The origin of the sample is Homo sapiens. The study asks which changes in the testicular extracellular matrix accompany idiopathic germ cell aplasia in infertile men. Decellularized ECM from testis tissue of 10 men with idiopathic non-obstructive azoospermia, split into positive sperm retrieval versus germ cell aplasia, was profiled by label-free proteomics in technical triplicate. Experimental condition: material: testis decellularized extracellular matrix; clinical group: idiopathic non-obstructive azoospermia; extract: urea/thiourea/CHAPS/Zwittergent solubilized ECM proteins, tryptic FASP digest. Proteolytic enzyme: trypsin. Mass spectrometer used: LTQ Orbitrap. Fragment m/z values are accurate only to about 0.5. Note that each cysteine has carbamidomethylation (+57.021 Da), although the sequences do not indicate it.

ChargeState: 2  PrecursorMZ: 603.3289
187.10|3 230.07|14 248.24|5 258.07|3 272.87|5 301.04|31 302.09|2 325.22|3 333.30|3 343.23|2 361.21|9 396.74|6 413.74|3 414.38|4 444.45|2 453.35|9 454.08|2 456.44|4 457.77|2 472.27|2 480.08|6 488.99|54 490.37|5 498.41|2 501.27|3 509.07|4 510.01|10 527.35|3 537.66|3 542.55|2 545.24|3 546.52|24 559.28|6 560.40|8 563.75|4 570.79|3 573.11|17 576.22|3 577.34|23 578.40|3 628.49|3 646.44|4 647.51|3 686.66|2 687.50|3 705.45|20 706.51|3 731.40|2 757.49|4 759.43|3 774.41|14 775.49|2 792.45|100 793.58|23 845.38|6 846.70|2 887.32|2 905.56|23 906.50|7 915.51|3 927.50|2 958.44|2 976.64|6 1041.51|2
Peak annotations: 248.24 y2 +TK | 361.21 y3 +L | 490.37 y4 +E | 577.34 y5 +S | 705.45 y6 +K | 792.45 y7 +S | 396.74 y7^2 | 905.56 y8 +I | 453.35 y8^2 | 976.64 y9 +A | 488.99 y9^2 | 546.52 y10^2 +D | 230.07 b2 +(carb)-AD | 301.04 b3 +A | 501.27 b5 +IS | 845.38 b8 +KSE | 343.23 y3-H2O | 472.27 y4-H2O | 559.28 y5-H2O | 560.40 y5-NH3 | 687.50 y6-H2O | 774.41 y7-H2O | 1041.51 b10-H2O | 578.40 y5 M+1 | 706.51 y6 M+1 | 793.58 y7 M+1 | 906.50 y8 M+1
First choice: (carb)-ADAISKSELTK
Conf.: highly likely, 90%
Elemental formula: C50H88N14O20 | Calculated mass: 1204.6299 Da | Explained intensity: 76% | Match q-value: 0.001 | Protein match: Septin-6 (SEPTIN6, Q14141) | Position in protein: 186-196 | Species: Homo sapiens